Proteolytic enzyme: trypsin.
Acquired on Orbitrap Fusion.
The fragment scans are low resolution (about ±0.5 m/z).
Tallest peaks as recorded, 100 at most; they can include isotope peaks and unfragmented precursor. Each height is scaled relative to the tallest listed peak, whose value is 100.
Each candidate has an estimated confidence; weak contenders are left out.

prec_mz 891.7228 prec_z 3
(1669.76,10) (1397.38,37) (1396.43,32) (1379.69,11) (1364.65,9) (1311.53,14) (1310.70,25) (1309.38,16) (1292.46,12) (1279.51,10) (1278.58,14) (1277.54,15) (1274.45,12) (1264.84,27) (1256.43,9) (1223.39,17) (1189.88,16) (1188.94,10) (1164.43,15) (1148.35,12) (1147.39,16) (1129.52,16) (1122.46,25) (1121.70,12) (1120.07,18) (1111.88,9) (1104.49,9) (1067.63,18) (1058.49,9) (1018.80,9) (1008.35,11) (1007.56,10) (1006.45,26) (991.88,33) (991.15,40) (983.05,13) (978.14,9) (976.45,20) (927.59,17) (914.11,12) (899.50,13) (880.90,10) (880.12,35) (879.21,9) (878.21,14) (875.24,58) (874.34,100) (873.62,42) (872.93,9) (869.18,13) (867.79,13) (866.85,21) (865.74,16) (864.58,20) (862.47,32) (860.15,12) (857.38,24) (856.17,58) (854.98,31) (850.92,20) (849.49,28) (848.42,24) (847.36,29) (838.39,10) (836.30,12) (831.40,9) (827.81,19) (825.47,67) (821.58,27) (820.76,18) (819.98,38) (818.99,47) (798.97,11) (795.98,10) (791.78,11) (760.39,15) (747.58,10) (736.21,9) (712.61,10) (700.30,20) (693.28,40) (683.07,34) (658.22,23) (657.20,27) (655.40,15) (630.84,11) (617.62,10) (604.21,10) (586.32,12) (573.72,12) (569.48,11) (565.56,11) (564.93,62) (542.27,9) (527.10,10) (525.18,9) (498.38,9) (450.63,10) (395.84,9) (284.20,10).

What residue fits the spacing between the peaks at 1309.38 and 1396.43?
Subtraction gives 87.05, which matches the residue mass of serine (S) (87.03).

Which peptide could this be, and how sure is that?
{"[Acetyl]-ASPHEEPADTSLSSTDDAYSASGAHK": "99%"}

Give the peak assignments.
874.34 is y9-NH3; 825.47 is b16-H2O(2+) or y24(3+); 875.24 is y9-NH3 isotope; 693.28 is b6; 991.15 is y20(2+); 683.07 is b13(2+); 1396.43 is y14; 849.49 is y17(2+); 657.20 is y7; 1006.45 is y10; 976.45 is b9; 1120.07 is y22(2+); 927.59 is b18(2+); 1309.38 is y13; 1277.54 is b12; 1164.43 is b11; 655.40 is y13(2+); 1278.58 is b12 isotope; 798.97 is y16(2+); 284.20 is y2; 1007.56 is y10 isotope; 1364.65 is b13; 395.84 is b7(2+)